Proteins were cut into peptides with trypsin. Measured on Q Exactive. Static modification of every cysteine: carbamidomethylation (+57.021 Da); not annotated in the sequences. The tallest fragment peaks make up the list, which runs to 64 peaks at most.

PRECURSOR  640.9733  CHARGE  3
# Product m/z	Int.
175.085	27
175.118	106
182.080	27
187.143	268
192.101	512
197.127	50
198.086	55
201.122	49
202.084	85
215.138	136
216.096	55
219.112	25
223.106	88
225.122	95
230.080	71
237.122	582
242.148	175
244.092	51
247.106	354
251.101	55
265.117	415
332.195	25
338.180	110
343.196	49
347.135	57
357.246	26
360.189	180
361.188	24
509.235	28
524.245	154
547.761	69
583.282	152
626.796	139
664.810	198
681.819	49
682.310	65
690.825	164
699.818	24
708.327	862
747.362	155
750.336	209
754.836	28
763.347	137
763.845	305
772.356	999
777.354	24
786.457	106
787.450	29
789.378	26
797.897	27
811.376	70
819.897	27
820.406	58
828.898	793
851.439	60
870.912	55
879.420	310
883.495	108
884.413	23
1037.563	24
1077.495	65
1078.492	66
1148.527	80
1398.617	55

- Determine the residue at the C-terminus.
  It is tyrosine (Y).

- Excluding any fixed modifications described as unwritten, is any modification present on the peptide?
  No reportable modification.

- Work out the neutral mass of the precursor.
  1919.898 Da. Working: subtract the proton mass 1.00728 from the m/z, then multiply by 3.

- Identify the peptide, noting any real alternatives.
  YTIQSYASTRPEGERY
Conf.: secure
Competing matches: none in contention

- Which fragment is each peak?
  m/z 182.080: y1+
m/z 187.143: internal TI-CO
m/z 197.127: internal TI-H2O
m/z 198.086: internal QS-H2O
m/z 215.138: internal TI
m/z 216.096: internal QS
m/z 223.106: internal SY-CO
m/z 237.122: a2+
m/z 242.148: internal IQ
m/z 247.106: b2-H2O+
m/z 251.101: internal SY
m/z 265.117: b2+
m/z 338.180: y2+
m/z 343.196: internal TIQ
m/z 360.189: b3-H2O+
m/z 524.245: y4+
m/z 547.761: y9++
m/z 583.282: y10++
m/z 664.810: y11++
m/z 690.825: b12-NH3++
m/z 699.818: y12-NH3++
m/z 708.327: y12++
m/z 750.336: y6+
m/z 763.347: y13-H2O++
m/z 763.845: y13-NH3++
m/z 772.356: y13++
m/z 819.897: y14-H2O++
m/z 828.898: y14++
m/z 870.912: y15-NH3++
m/z 879.420: y15++
m/z 1077.495: y9-NH3+
m/z 1078.492: y9-NH3+ iso1
m/z 1148.527: y10-NH3+
m/z 1398.617: y12-NH3+

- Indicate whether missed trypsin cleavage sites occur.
  Cleavage did not occur after R15; the total is 1.

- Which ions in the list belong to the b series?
  b2.

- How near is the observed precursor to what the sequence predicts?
  Error -1.7 ppm vs. calculated m/z 640.9744.